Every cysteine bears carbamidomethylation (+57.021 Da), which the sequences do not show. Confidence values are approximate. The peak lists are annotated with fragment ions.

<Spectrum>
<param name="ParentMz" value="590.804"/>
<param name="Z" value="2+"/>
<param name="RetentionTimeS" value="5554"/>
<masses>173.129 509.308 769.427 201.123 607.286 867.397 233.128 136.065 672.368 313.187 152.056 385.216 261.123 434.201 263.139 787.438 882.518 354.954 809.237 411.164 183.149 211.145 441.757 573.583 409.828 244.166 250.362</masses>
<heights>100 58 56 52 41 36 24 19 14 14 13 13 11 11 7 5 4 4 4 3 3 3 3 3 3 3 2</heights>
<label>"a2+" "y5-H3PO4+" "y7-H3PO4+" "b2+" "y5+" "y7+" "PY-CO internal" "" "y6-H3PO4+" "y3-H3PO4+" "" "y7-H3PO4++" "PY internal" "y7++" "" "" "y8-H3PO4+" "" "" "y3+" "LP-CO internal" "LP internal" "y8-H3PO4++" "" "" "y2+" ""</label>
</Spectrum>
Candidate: SILPYPVS(ph)PK
Confidence: 0.99
PTMs: phosphorylation on S8; Explained intensity: 88%; Cleavages seen: 5 of 9; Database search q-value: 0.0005; Protein's organism: Homo sapiens; Measured neutral mass: 1179.593 Da; Residues the ladder does not order: S1-I2, P4-Y5, P6-V7, P9-K10

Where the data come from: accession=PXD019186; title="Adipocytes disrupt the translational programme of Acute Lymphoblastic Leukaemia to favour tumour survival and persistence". The sample comes from Homo sapiens. Digestion: trypsin. Instrument: Q Exactive.